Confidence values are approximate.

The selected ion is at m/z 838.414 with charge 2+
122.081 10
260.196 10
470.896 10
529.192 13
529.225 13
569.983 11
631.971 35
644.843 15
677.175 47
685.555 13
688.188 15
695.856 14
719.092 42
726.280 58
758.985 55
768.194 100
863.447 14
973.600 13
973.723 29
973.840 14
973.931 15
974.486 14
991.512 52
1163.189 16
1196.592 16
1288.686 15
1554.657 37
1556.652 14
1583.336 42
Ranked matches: {"TDNGPTVQTIEMELK": 0.90}
Mods: none
Elemental formula: C70H118N18O27S
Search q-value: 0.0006
From protein: Dynein heavy chain (SS50377_12114, V6LU11)
Residues: 1229-1243
Precursor neutral mass: 1674.813 Da
Residues whose order the peaks leave open: T1-G4, P5-V7, T9-E13, L14-K15
Peak assignments:
260.196	y2
863.447	y7
991.512	y8
1288.686	y11
644.843	y11(2+)
974.486	y8-NH3

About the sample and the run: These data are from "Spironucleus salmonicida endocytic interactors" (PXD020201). The sample was obtained from Spironucleus salmonicida. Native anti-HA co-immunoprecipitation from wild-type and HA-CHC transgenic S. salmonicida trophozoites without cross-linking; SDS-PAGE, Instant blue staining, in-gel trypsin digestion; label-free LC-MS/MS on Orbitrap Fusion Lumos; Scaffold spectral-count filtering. Recorded for this sample: extract: native anti-HA co-immunoprecipitation eluate. Digestion protease: trypsin. Spectrometer: Orbitrap Fusion Lumos.